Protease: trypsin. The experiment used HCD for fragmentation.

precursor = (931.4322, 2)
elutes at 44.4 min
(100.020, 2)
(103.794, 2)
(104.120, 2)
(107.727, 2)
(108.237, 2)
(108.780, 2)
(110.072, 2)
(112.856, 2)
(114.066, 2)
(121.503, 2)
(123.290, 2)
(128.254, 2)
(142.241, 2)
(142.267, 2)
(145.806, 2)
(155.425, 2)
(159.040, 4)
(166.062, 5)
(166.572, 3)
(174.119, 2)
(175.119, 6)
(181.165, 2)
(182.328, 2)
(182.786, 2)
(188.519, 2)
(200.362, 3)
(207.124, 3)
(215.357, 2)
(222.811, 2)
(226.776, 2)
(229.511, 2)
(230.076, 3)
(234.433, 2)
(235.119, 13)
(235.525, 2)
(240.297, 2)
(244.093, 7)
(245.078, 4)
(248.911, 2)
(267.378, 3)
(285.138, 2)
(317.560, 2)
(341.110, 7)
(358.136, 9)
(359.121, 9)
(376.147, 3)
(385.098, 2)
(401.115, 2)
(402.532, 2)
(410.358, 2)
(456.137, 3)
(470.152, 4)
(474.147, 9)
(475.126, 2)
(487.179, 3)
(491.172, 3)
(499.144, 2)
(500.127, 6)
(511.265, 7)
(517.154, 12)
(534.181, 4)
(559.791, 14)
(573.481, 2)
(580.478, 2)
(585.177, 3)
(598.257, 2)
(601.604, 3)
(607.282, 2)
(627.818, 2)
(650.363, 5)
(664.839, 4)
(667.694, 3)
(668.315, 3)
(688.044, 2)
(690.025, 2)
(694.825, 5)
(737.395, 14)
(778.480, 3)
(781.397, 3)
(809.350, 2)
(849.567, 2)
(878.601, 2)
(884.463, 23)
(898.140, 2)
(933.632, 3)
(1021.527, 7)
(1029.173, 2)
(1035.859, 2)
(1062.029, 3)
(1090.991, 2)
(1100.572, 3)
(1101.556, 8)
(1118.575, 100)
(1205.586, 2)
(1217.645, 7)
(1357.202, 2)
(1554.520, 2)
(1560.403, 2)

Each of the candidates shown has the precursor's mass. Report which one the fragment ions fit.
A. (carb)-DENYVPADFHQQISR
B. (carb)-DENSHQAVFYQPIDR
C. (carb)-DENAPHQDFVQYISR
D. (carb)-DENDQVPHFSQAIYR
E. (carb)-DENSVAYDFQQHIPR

The answer is (carb)-DENDQVPHFSQAIYR, option D. b and y ions with a match: 3 for A, 2 for B, 2 for C, 11 for D and 3 for E.

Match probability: 99%
Peaks accounted for:
175.119 → y1
650.363 → y5
737.395 → y6
884.463 → y7
1021.527 → y8
511.265 → y8^2
1118.575 → y9
559.791 → y9^2
1217.645 → y10
159.040 → b1
517.154 → b4
1100.572 → y9-18
1101.556 → y9-17
664.839 → y11-17^2
385.098 → b3-17
499.144 → b4-18
500.127 → b4-17
207.124 → internal PH-28
230.076 → internal ND
235.119 → internal PH
244.093 → internal EN
341.110 → internal END-18
358.136 → internal NDQ
359.121 → internal END
487.179 → internal ENDQ
668.315 → internal PHFSQA
110.072 → immonium H